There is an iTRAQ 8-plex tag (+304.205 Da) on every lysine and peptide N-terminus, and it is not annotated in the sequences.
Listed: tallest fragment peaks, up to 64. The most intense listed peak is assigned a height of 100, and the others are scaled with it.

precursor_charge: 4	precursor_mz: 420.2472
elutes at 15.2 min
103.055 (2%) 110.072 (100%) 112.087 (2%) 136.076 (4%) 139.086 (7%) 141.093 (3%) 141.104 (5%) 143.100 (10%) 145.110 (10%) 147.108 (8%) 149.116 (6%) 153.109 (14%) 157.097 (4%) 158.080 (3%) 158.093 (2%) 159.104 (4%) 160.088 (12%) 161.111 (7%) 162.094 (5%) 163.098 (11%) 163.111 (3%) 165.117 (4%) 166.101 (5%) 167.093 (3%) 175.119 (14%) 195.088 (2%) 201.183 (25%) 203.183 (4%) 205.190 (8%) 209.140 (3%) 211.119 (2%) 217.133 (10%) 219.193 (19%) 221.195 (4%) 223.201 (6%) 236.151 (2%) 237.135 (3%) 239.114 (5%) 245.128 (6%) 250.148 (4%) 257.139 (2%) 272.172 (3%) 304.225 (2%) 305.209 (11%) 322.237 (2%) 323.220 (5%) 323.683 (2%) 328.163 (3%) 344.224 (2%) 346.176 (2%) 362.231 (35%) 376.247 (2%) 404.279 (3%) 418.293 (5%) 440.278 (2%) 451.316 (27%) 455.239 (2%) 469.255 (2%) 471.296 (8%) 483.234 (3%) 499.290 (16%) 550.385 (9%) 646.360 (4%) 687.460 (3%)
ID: GHFPFTHVK (99%)
PTMs: only the fixed ones | Matched intensity: 50% | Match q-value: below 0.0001 | Order not fixed by the main ion series: P4-T6
Identified fragments:
103.055 (2%) [unassigned] 110.072 (100%) [H immonium] 112.087 (2%) [unassigned] 136.076 (4%) [unassigned] 139.086 (7%) [unassigned] 141.093 (3%) [unassigned] 141.104 (5%) [unassigned] 143.100 (10%) [unassigned] 145.110 (10%) [unassigned] 147.108 (8%) [unassigned] 149.116 (6%) [unassigned] 153.109 (14%) [unassigned] 157.097 (4%) [unassigned] 158.080 (3%) [unassigned] 158.093 (2%) [unassigned] 159.104 (4%) [unassigned] 160.088 (12%) [unassigned] 161.111 (7%) [unassigned] 162.094 (5%) [unassigned] 163.098 (11%) [unassigned] 163.111 (3%) [unassigned] 165.117 (4%) [unassigned] 166.101 (5%) [unassigned] 167.093 (3%) [unassigned] 175.119 (14%) [unassigned] 195.088 (2%) [unassigned] 201.183 (25%) [unassigned] 203.183 (4%) [unassigned] 205.190 (8%) [unassigned] 209.140 (3%) [HV-CO internal] 211.119 (2%) [TH-CO internal] 217.133 (10%) [FP-CO internal] 219.193 (19%) [unassigned] 221.195 (4%) [unassigned] 223.201 (6%) [unassigned] 236.151 (2%) [unassigned] 237.135 (3%) [HV internal] 239.114 (5%) [TH internal] 245.128 (6%) [FP internal] 250.148 (4%) [b2(2+)] 257.139 (2%) [unassigned] 272.172 (3%) [unassigned] 304.225 (2%) [unassigned] 305.209 (11%) [cleaved tag] 322.237 (2%) [unassigned] 323.220 (5%) [unassigned] 323.683 (2%) [b3(2+)] 328.163 (3%) [PFT-H2O internal] 344.224 (2%) [y3(2+)] 346.176 (2%) [PFT internal] 362.231 (35%) [b1] 376.247 (2%) [unassigned] 404.279 (3%) [unassigned] 418.293 (5%) [unassigned] 440.278 (2%) [unassigned] 451.316 (27%) [y1] 455.239 (2%) [unassigned] 469.255 (2%) [unassigned] 471.296 (8%) [a2] 483.234 (3%) [PFTH internal] 499.290 (16%) [b2] 550.385 (9%) [y2] 646.360 (4%) [b3] 687.460 (3%) [unassigned]

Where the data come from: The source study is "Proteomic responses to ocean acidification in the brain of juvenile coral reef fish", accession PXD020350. The sample material stems from Acanthochromis polyacanthus. Conditions of this sample: material: whole brain; time: juvenile, 5 weeks old; extract: protein, tryptic peptides, SCX fractionated; mixed channels: control and elevated CO2 (short-term, long-term, inter-generational) for sensitive and tolerant parental phenotypes. Proteolysis: trypsin. What were the spectra measured on? Q Exactive HF.